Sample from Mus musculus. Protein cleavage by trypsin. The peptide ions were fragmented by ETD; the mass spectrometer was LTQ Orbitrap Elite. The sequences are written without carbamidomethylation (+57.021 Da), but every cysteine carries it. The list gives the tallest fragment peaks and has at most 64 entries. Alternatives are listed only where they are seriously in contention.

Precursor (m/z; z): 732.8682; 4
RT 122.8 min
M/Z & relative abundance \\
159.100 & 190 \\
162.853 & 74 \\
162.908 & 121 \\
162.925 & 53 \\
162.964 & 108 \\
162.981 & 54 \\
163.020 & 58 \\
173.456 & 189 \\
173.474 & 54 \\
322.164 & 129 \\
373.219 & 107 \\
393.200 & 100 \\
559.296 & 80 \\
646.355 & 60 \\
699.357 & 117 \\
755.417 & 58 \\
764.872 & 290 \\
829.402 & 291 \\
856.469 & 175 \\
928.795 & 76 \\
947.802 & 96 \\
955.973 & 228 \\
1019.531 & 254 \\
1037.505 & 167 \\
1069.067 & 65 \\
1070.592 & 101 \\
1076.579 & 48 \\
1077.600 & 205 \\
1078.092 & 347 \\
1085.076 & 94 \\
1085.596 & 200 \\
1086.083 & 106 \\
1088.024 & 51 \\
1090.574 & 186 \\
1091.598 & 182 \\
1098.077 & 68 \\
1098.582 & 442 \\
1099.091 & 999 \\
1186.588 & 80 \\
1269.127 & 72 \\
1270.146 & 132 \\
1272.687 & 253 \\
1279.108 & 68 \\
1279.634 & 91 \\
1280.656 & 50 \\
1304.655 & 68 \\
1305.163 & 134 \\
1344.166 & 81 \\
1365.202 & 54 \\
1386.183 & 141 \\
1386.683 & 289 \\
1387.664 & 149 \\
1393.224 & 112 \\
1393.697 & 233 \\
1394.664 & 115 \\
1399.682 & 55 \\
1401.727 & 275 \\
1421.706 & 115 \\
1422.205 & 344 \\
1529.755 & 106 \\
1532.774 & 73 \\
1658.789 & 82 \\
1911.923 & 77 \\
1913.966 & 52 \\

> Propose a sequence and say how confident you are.
AGVQWVPTYRPEMYQYSLPRPAYR
Posterior probability: 99%
Close rivals: nothing close

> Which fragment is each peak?
| m/z | ion |
|---|---|
| 159.100 | z1 |
| 322.164 | z2 |
| 373.219 | c4 |
| 393.200 | z3 |
| 559.296 | c5 |
| 646.355 | z5 |
| 699.357 | z11²⁺ |
| 755.417 | c7 |
| 764.872 | z12²⁺ |
| 829.402 | z13²⁺ |
| 856.469 | c8 |
| 928.795 | z22³⁺ |
| 947.802 | z23³⁺ |
| 955.973 | z15²⁺ |
| 1019.531 | c9 |
| 1037.505 | c17²⁺ |
| 1088.024 | z17²⁺ |
| 1269.127 | c21²⁺ |
| 1272.687 | c11 |
| 1279.108 | z20²⁺ |
| 1304.655 | c22²⁺ |
| 1305.163 | c22²⁺ M+1 |
| 1386.183 | c23²⁺ |
| 1386.683 | c23²⁺ M+1 |
| 1401.727 | c12 |
| 1529.755 | z12+H |
| 1532.774 | c13 |
| 1658.789 | z13+H |

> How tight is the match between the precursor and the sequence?
Error -3.6 ppm vs. calculated m/z 732.8708.

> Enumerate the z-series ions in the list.
z1, z2, z3, z5, z11, z12, z13, z15, z17, z20, z22 and z23.